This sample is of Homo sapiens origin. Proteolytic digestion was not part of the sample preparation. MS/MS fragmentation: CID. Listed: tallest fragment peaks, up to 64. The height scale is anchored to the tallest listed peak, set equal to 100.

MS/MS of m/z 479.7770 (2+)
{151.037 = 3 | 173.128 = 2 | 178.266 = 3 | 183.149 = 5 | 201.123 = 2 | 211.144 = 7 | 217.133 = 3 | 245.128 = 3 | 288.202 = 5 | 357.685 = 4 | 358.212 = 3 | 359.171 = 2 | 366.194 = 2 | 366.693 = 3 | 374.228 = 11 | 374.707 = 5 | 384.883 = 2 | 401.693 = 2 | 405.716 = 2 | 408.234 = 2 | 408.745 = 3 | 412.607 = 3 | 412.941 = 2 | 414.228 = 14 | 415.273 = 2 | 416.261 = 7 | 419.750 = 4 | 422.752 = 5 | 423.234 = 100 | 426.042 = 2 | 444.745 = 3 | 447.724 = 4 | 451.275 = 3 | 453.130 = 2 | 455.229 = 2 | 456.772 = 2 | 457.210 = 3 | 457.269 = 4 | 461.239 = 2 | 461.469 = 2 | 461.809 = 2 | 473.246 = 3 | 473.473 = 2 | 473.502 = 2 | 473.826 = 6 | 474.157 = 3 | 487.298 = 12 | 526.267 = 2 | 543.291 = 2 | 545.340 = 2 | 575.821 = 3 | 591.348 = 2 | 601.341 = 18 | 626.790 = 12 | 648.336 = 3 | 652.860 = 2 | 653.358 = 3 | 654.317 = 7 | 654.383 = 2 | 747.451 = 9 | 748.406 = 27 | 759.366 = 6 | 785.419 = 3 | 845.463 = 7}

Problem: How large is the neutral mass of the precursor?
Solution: A neutral mass of 957.539 Da follows from (m/z − 1.00728) × 2.

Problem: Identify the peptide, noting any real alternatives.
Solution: LPFNAQRI (confidence 99%)

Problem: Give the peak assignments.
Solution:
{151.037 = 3 [n/a] | 173.128 = 2 [n/a] | 178.266 = 3 [n/a] | 183.149 = 5 [a2] | 201.123 = 2 [n/a] | 211.144 = 7 [b2] | 217.133 = 3 [internal-PF-CO] | 245.128 = 3 [internal-PF] | 288.202 = 5 [y2] | 357.685 = 4 [n/a] | 358.212 = 3 [b3] | 359.171 = 2 [internal-PFN] | 366.194 = 2 [y6-NH3^2] | 366.693 = 3 [n/a] | 374.228 = 11 [n/a] | 374.707 = 5 [y6^2] | 384.883 = 2 [n/a] | 401.693 = 2 [n/a] | 405.716 = 2 [b7-NH3^2] | 408.234 = 2 [n/a] | 408.745 = 3 [n/a] | 412.607 = 3 [n/a] | 412.941 = 2 [n/a] | 414.228 = 14 [b7^2] | 415.273 = 2 [n/a] | 416.261 = 7 [y3] | 419.750 = 4 [n/a] | 422.752 = 5 [n/a] | 423.234 = 100 [y7^2] | 426.042 = 2 [n/a] | 444.745 = 3 [n/a] | 447.724 = 4 [n/a] | 451.275 = 3 [n/a] | 453.130 = 2 [n/a] | 455.229 = 2 [b4-NH3] | 456.772 = 2 [n/a] | 457.210 = 3 [n/a] | 457.269 = 4 [n/a] | 461.239 = 2 [n/a] | 461.469 = 2 [n/a] | 461.809 = 2 [n/a] | 473.246 = 3 [n/a] | 473.473 = 2 [n/a] | 473.502 = 2 [n/a] | 473.826 = 6 [n/a] | 474.157 = 3 [n/a] | 487.298 = 12 [y4] | 526.267 = 2 [b5-NH3] | 543.291 = 2 [b5] | 545.340 = 2 [n/a] | 575.821 = 3 [n/a] | 591.348 = 2 [n/a] | 601.341 = 18 [y5] | 626.790 = 12 [n/a] | 648.336 = 3 [n/a] | 652.860 = 2 [n/a] | 653.358 = 3 [n/a] | 654.317 = 7 [b6-NH3] | 654.383 = 2 [n/a] | 747.451 = 9 [n/a] | 748.406 = 27 [y6] | 759.366 = 6 [n/a] | 785.419 = 3 [n/a] | 845.463 = 7 [y7]}

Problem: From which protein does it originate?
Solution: Transcription regulator protein BACH1 (BACH1, O14867), residues 526 to 533.

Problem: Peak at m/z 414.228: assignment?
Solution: m/z 414.228 represents b7^2, namely the first 7 residues (LPFNAQR), charge 2+.

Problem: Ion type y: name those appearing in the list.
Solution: y2, y3, y4, y5, y6 and y7.